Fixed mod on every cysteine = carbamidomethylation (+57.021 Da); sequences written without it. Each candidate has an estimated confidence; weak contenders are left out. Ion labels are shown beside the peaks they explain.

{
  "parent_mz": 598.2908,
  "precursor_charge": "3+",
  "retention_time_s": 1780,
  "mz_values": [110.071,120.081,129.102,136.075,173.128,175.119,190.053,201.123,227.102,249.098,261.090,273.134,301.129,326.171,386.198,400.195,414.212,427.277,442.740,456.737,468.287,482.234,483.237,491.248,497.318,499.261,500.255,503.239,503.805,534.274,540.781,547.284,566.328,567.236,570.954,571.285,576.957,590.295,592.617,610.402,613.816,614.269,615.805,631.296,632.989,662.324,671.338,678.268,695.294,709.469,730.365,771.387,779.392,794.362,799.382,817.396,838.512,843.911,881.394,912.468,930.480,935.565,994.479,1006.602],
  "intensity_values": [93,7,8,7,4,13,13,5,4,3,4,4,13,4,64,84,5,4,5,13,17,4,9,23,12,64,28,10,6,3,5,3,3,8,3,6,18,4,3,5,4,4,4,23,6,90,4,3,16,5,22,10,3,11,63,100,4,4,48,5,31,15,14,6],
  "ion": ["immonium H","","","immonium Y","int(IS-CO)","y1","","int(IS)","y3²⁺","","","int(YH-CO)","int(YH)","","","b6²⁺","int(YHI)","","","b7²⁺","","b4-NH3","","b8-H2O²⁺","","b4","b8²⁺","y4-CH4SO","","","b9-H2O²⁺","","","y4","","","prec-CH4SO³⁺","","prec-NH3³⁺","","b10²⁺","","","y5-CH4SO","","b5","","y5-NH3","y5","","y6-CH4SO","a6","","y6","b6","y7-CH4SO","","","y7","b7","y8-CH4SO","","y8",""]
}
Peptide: NRLDYHISVQNM(ox)MR [tentative, 55%] / NRLDYHISVQNMM(ox)R [tentative, 40%]
Source protein: ATP synthase peripheral stalk subunit b, mitochondrial (ATP5PB, P24539); Protein positions: 195-208; Organism: Homo sapiens

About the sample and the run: Material from Homo sapiens was analysed. Experimental condition: material: right atrium biopsy; clinical group: mitral valve regurgitation; fraction: 9. The peptides come from proteins digested with trypsin. The mass spectrometer used was Q Exactive, with HCD as the fragmentation method.